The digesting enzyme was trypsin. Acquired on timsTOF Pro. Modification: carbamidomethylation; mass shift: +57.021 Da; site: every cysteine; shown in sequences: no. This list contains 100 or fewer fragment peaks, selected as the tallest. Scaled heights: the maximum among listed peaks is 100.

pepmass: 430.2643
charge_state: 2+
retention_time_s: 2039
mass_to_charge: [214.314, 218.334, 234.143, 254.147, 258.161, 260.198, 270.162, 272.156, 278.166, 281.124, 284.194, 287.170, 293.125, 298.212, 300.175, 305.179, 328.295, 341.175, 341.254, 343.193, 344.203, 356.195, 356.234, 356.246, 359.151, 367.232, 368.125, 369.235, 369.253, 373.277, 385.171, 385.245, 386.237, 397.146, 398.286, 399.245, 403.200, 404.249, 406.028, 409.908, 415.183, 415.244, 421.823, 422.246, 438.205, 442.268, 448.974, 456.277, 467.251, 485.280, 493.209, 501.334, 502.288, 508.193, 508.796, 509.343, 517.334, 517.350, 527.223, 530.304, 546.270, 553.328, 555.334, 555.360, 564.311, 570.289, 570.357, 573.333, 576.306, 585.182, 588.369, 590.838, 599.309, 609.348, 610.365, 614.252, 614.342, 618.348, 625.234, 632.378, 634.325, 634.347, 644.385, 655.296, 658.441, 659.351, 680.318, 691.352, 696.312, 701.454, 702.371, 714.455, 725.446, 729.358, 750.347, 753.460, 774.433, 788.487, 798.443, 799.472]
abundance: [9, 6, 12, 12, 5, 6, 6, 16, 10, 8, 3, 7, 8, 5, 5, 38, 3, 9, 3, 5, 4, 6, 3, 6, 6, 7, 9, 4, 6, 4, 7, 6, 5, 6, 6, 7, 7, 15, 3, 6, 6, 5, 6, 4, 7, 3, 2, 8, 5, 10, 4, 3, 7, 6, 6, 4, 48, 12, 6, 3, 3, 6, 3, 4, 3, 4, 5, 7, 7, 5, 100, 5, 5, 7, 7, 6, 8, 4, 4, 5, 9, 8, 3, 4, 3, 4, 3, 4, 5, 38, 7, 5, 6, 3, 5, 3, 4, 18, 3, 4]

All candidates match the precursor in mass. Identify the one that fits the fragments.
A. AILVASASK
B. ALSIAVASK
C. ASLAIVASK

Select C (ASLAIVASK). Matched b and y fragment ions: 5 for A, 9 for B and 11 for C.

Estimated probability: 99%
What each peak is:
234.143 y2
305.179 y3
404.249 y4
517.334 y5
588.369 y6
701.454 y7
788.487 y8
272.156 b3
343.193 b4
456.277 b5
555.360 b6
287.170 y3-H2O
386.237 y4-H2O
570.357 y6-H2O
254.147 b3-H2O
284.194 internal AIV
298.212 internal LAI
385.245 internal SLAI